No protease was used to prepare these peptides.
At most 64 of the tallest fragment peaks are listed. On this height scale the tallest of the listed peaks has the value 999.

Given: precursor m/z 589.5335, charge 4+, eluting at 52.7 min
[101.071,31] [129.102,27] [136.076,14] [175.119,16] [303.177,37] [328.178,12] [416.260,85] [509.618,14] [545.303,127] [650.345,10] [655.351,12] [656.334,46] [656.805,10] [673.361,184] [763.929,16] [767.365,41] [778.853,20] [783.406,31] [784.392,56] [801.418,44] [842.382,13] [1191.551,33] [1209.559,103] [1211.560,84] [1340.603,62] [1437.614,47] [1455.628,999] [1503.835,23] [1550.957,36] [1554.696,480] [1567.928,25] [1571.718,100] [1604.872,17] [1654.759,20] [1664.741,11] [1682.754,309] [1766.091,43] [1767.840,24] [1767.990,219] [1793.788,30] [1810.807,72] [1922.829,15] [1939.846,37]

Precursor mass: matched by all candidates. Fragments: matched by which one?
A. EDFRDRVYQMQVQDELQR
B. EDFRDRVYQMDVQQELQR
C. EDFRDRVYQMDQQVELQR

B; EDFRDRVYQMDVQQELQR. Counting the matched b and y ions gives 8 for A, 13 for B and 9 for C.

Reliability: 99%
Interpreted peaks:
mz,ion
175.119,y1
303.177,y2
416.260,y3
545.303,y4
673.361,y5
801.418,y6
1209.559,b9
1340.603,b10
1455.628,b11
1554.696,b12
1682.754,b13
1810.807,b14
1939.846,b15
655.351,y5-H2O
656.334,y5-NH3
328.178,y5-H2O 2+
783.406,y6-H2O
784.392,y6-NH3
1191.551,b9-H2O
1437.614,b11-H2O
1664.741,b13-H2O
1793.788,b14-NH3
1922.829,b15-NH3
1654.759,a13
101.071,imm(Q)
136.076,imm(Y)